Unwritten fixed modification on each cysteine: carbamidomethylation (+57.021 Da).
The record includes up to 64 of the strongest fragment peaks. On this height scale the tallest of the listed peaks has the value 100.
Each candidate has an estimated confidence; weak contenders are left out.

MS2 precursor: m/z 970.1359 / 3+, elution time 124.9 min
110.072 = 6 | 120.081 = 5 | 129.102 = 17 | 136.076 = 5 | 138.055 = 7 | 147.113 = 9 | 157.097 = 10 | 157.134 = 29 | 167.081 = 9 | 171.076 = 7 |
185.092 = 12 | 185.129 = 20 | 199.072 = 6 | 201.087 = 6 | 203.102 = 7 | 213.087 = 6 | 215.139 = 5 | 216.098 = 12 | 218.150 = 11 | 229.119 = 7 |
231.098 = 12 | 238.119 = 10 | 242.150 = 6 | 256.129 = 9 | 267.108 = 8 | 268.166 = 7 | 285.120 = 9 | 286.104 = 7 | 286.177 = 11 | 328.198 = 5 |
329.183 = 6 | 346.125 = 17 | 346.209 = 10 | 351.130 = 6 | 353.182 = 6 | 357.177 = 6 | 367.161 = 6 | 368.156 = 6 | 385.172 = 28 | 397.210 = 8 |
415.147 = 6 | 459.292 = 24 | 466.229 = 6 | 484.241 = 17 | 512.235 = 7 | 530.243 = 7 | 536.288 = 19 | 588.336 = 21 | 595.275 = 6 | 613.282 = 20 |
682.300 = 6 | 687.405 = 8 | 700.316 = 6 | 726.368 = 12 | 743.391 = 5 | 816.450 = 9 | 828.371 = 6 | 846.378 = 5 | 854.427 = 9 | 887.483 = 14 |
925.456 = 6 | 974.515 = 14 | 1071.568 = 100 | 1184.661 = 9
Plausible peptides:
  ALTEDSTQTSDTATNSTLPSAEVELQAK, 99%
Precursor mass error: +0.9 ppm
Explained intensity: 80%
From protein: fMet-Leu-Phe receptor (FPR1, P21462)
Residues: 323-350
Taxon: Homo sapiens
Precursor neutral mass: 2907.386 Da
Stretches of unproven order: A1-L2, E4-D5, S6-Q8, T9-T17
Marked peaks: y1 (147.113), y2 (218.150), y3 (346.209), y4 (459.292), y5 (588.336), y6 (687.405), y7 (816.450), y8 (887.483), y9 (974.515), y10 (1071.568), y10++ (536.288), y11 (1184.661), b2 (185.129), b3 (286.177), b5 (530.243), b8 (846.378), y1-H2O (129.102), y3-H2O (328.198), y3-NH3 (329.183), b3-H2O (268.166), b4-H2O (397.210), b5-H2O (512.235), b7-H2O (700.316), b8-H2O (828.371), a2 (157.134), int. PS-CO (157.097), int. PS-H2O (167.081), int. PS (185.092), int. AE (201.087), int. TE-CO (203.102), int. TE-H2O (213.087), int. LT (215.139), int. TN (216.098), int. EV (229.119), int. TE (231.098), int. PSA-H2O (238.119), int. LQ (242.150), int. PSA (256.129), int. TED (346.125), int. PSAE (385.172), int. PSAEV (484.241), int. PSAEVE (613.282)

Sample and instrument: Origin (species): Homo sapiens. Conditions of this sample: material: peripheral blood mononuclear cells; treatment: inflammatory stimulation; extract: cytoplasmic protein fraction; method: Q Exactive, shotgun LC-MS/MS. Proteolytic enzyme: trypsin. The technique used to fragment the peptides was HCD.